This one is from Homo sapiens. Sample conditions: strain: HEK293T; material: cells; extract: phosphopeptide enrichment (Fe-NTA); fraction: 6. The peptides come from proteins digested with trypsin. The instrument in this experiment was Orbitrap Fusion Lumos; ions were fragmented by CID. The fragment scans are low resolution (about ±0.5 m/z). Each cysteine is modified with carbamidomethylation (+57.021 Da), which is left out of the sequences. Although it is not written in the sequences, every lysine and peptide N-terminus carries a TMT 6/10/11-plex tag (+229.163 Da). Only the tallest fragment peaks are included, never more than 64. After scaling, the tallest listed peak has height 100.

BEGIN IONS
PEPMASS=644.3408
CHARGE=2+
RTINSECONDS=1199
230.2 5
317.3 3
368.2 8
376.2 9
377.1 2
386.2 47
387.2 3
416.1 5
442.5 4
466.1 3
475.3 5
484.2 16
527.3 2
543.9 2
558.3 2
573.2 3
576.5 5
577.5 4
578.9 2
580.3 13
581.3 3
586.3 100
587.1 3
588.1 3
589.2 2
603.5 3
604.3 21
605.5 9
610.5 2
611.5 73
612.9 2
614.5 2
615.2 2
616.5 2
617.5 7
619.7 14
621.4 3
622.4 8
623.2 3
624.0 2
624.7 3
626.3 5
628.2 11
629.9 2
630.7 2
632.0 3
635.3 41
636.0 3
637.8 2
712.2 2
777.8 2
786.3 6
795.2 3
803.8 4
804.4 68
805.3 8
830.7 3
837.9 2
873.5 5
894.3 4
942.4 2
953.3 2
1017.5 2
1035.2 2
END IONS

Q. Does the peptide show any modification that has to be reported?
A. Yes (phosphorylation on S2).

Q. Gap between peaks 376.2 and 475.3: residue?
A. The interval measures 99.1 and matches valine (V), residue mass 99.1.

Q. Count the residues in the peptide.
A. Number of residues: 7.

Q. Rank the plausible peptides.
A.
#1 SS[Phospho]PMTVK - 98%

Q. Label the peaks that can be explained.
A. 376.2 (y1); 475.3 (y2); 576.5 (y3); 804.4 (y5); 317.3 (b1); 484.2 (b2); 712.2 (b4); 786.3 (y5-18); 873.5 (y6-98); 386.2 (b2-98); 466.1 (b2-18); 795.2 (b5-18); 635.3 (prec-18^2+); 377.1 (y1 iso1); 387.2 (b2-98 iso1); 805.3 (y5 iso1)

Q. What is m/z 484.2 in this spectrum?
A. The peak at m/z 484.2 is b2: the first 2 residues (SS), charge 1+.

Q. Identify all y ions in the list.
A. y1, y2, y3 and y5.